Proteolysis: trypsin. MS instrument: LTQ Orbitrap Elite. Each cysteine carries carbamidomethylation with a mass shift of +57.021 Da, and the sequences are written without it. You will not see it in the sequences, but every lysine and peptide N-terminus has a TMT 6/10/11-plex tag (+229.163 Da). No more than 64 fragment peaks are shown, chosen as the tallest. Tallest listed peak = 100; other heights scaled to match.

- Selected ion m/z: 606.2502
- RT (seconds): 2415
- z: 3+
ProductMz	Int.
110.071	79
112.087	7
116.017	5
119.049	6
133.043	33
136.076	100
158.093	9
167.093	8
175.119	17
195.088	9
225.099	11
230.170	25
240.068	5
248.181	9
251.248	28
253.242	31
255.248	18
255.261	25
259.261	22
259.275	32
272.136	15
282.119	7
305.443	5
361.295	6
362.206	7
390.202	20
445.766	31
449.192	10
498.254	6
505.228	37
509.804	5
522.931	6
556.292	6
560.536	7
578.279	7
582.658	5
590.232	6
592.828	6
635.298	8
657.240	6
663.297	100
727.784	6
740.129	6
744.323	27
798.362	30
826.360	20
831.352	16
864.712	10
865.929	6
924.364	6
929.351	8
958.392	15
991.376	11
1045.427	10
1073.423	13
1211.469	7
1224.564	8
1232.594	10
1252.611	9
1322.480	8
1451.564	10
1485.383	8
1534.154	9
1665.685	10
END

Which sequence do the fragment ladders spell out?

The neutral mass of the precursor (m/z 606.2502, 3+) is 1815.729 Da.

Take water plus a proton (19.018) as the start and read the y series from the C-terminus:
y1 175.119: +156.101 = R
y3 449.192: +274.073 = a gap, perhaps C(+57.02) + N
y ion 744.323: +295.131 = residues left unassigned
y ion 831.352: +87.029 = S
y ion 991.376: +160.024 = C(+57.02)
y ion 1211.469: +220.093 = a gap, perhaps G + Y
Difference between MH+ and the last y ion: 605.27 = residues left unassigned

b fragments, read from the N-terminus, starting with one proton (1.007):
b1 390.202: +389.195 = C(+57.02) with the terminal +229.16
b2 505.228: +115.026 = D
b4 663.297: +158.069 = a gap, perhaps A + S, or G + T
b5 826.360: +163.063 = Y
b7 1073.423: +247.063 = a gap, perhaps C(+57.02) + S

The complement of y 1211.469 lies 101.05 from b 505.228: T
The complement of y 1211.469 lies 57.02 from b 663.297: G

Combined: CDTGYCS{295.131}{274.073}R. These steps give only the mass of each gap.

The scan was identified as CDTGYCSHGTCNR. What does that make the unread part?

295.131: HGT, 295.128 by calculation
274.073: C(cam)N, 274.074 by calculation
Whole peptide: calculated 1815.729 Da, measured 1815.729.

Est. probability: 99%
What each peak is: H immonium = 110.071, R-NH3 immonium = 112.087, C(cam) immonium = 133.043, Y immonium = 136.076, y1-NH3 = 158.093, internal-HG-CO = 167.093, y1 = 175.119, internal-HG = 195.088, y3^2+ = 225.099, whole tag = 230.170, y2-NH3 = 272.136, internal-SHG = 282.119, a1 = 362.206, b1 = 390.202, y3 = 449.192, b2 = 505.228, a3 = 578.279, y5-NH3 = 590.232, a4 = 635.298, b4 = 663.297, y6 = 744.323, a5 = 798.362, b5 = 826.360, y7 = 831.352, y8 = 991.376, a7 = 1045.427, b7 = 1073.423, y10 = 1211.469